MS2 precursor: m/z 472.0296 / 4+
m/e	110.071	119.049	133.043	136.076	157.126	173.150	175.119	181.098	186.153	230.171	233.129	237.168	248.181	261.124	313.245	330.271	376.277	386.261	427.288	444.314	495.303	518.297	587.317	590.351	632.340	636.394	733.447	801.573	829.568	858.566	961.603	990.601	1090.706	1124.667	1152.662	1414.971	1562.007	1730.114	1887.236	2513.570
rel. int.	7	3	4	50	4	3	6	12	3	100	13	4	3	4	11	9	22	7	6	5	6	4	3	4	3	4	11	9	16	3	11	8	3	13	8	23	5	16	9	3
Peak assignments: {"imm C(cam)": 133.04, "imm Y": 136.08, "whole tag": 230.17, "y2 2+": 237.17, "y1": 376.28, "internal C(cam)K(tmt)N": 632.34, "y3": 636.39, "y4": 733.45, "internal K(tmt)NK(tmt)": 829.57, "y5": 1090.71, "a5": 1124.67, "b5": 1152.66, "y7": 1562.01}
Proposed sequence: YC(cam)K(tmt)NK(tmt)PYPK(tmt) (prob. 0.99)
PTMs: carbamidomethylation on C2, a TMT 6/10/11-plex tag on K3, a TMT 6/10/11-plex tag on K5 and a TMT 6/10/11-plex tag on K9 | Chemical formula: C79[13C]12H144N17[15N]3O20S | Explained intensity: 56% | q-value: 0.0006 | Stretches of unproven order: Y1-C2, K3-N4

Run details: organism=Homo sapiens. Sample conditions: strain: iPSC line with NKX2-1 GFP and SFTPC tdTomato reporters; material: iPSC-derived alveolar epithelial type 2 cells; genotype: doxycycline-inducible KRAS G12D in AAVS1; extract: whole proteome; tmt mix: doxycycline vs vehicle. Enzyme: trypsin. Instrument = Q Exactive HF-X. The peak lists were processed by MaxQuant, which moves fragments of known charge to their 1+ m/z.